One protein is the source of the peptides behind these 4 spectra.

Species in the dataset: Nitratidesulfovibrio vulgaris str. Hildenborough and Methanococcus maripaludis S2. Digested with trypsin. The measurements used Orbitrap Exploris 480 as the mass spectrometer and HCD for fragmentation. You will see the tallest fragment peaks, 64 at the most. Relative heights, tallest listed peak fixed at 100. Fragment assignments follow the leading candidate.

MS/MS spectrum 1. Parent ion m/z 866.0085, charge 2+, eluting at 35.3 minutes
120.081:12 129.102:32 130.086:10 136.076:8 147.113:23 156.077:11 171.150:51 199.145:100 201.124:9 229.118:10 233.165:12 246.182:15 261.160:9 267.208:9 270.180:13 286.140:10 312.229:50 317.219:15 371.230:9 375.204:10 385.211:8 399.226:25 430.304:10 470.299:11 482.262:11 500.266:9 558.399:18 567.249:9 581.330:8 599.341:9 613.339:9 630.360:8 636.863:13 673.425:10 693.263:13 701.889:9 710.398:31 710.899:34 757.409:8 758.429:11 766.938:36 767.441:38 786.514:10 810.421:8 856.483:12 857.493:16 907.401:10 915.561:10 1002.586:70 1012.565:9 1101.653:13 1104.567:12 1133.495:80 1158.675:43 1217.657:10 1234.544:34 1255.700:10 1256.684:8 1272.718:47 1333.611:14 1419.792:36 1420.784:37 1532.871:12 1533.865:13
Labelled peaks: 120.081 -> F immonium, 129.102 -> y1-H2O, 130.086 -> y1-NH3, 147.113 -> y1, 171.150 -> a2, 199.145 -> b2, 201.124 -> internal-LD-CO, 229.118 -> internal-LD, 233.165 -> internal-IF-CO, 246.182 -> y2, 261.160 -> internal-IF, 312.229 -> b3, 317.219 -> y3, 375.204 -> internal-IFN, 430.304 -> y4, 470.299 -> internal-LDKL, 558.399 -> y5, 613.339 -> b6-NH3, 630.360 -> b6, 636.863 -> y12^2, 673.425 -> y6, 701.889 -> y13-NH3^2, 710.398 -> y13^2, 710.899 -> y13^2+i, 758.429 -> y14-NH3^2, 766.938 -> y14^2, 767.441 -> y14^2+i, 786.514 -> y7, 857.493 -> precursor-NH3^2, 915.561 -> y8, 1002.586 -> y9, 1101.653 -> y10, 1158.675 -> y11, 1255.700 -> y12-NH3, 1272.718 -> y12, 1419.792 -> y13, 1420.784 -> y13+i, 1532.871 -> y14, 1533.865 -> y14+i
Top hit: VVIFNGVSELDKLAVK - 99%

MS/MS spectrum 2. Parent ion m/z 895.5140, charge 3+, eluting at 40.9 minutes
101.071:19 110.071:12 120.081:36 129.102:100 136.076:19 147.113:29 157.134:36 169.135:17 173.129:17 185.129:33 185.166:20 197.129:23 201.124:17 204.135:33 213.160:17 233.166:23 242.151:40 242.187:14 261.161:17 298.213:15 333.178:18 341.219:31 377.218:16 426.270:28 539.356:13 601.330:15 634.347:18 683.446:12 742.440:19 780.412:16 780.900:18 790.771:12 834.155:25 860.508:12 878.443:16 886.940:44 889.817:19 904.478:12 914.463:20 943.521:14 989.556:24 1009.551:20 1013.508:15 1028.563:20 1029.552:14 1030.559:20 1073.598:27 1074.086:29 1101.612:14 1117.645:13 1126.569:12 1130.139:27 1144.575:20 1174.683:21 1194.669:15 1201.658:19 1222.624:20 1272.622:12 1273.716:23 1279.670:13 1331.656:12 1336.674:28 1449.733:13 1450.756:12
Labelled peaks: 101.071 -> Q immonium, 129.102 -> y1-H2O, 136.076 -> Y immonium, 147.113 -> y1, 157.134 -> a2, 185.129 -> b2, 204.135 -> y2, 298.213 -> b3, 333.178 -> y3, 426.270 -> b4, 539.356 -> b5, 601.330 -> b10^2, 634.347 -> y6, 742.440 -> y14^2, 860.508 -> y8, 989.556 -> y9, 1009.551 -> y18^2, 1073.598 -> y19^2, 1117.645 -> y10, 1130.139 -> y20^2, 1201.658 -> b10, 1273.716 -> y12
Top hit: AILQIKEYQNPIGVKELLSTIEGK - 99%

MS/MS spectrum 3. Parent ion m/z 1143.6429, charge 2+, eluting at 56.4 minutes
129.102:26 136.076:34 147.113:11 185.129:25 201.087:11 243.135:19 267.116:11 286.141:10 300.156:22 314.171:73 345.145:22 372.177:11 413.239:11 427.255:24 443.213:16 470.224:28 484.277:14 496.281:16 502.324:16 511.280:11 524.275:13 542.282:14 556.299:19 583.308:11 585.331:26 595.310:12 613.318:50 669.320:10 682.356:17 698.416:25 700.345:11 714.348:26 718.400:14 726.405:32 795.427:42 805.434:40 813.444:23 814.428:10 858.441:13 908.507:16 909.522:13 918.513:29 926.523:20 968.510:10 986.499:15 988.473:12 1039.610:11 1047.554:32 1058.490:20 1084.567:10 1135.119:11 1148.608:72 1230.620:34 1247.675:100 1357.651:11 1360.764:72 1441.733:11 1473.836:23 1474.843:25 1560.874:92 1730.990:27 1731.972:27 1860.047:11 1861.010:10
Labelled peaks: 129.102 -> y1-H2O, 147.113 -> y1, 185.129 -> b2, 201.087 -> internal-AE, 243.135 -> internal-EL, 300.156 -> internal-LEG, 314.171 -> b3, 372.177 -> internal-ELE, 413.239 -> internal-LEGI, 427.255 -> b4, 443.213 -> internal-AELE, 502.324 -> y4, 556.299 -> b5, 595.310 -> b6-H2O, 613.318 -> b6, 718.400 -> y6, 726.405 -> b7, 795.427 -> b8-H2O, 805.434 -> y7, 813.444 -> b8, 908.507 -> b9-H2O, 918.513 -> y8, 926.523 -> b9, 1039.610 -> b10, 1047.554 -> y9, 1135.119 -> precursor-NH3^2, 1148.608 -> y10, 1247.675 -> y11, 1360.764 -> y12, 1473.836 -> y13, 1474.843 -> y13+i, 1560.874 -> y14, 1730.990 -> y16, 1860.047 -> y17
Top hit: LAELEGISLIVTELSTDELLK - 99%

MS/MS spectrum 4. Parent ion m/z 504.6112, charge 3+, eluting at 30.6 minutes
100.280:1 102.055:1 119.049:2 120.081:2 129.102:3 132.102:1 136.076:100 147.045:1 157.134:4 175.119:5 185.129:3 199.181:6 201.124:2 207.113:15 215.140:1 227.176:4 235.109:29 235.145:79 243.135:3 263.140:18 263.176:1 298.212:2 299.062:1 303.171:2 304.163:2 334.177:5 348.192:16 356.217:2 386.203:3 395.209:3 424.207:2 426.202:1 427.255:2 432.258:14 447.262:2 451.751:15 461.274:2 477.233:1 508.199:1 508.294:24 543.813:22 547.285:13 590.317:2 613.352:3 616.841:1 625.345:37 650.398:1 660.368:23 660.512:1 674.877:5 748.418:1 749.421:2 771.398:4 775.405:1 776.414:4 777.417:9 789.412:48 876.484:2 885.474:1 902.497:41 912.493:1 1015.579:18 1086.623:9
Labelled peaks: 102.055 -> E immonium, 136.076 -> Y immonium, 157.134 -> internal-AL-CO, 175.119 -> y1, 185.129 -> internal-AL, 199.181 -> internal-LL-CO, 207.113 -> internal-YA-CO, 215.140 -> internal-LE-CO, 227.176 -> internal-LL, 235.109 -> internal-YA, 235.145 -> a2, 243.135 -> internal-LE, 263.140 -> b2, 298.212 -> internal-ALL, 304.163 -> y2, 334.177 -> internal-VYA, 348.192 -> internal-YAL, 356.217 -> internal-LLE, 386.203 -> y6-H2O^2, 395.209 -> y6^2, 426.202 -> b3, 427.255 -> internal-ALLE, 432.258 -> y3, 447.262 -> internal-VYAL, 451.751 -> y7^2, 461.274 -> internal-YALL, 508.294 -> y8^2, 543.813 -> y9^2, 547.285 -> y4, 625.345 -> y10^2, 660.368 -> y5, 674.877 -> y11^2, 771.398 -> y6-H2O, 789.412 -> y6, 885.474 -> y7-NH3, 902.497 -> y7, 1015.579 -> y8, 1086.623 -> y9
Top hit: YVYALLEIDKER - 99%

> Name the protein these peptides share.
HTH cro/C1-type domain-containing protein (MMP1210, Q6LXY4, Methanococcus maripaludis).

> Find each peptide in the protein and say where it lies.
YVYALLEIDKER (66-77), AILQIKEYQNPIGVKELLSTIEGK (96-119), VVIFNGVSELDKLAVK (187-202), LAELEGISLIVTELSTDELLK (203-223).

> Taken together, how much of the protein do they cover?
Of the 229 residues in the protein, the peptides cover 73, or 32%.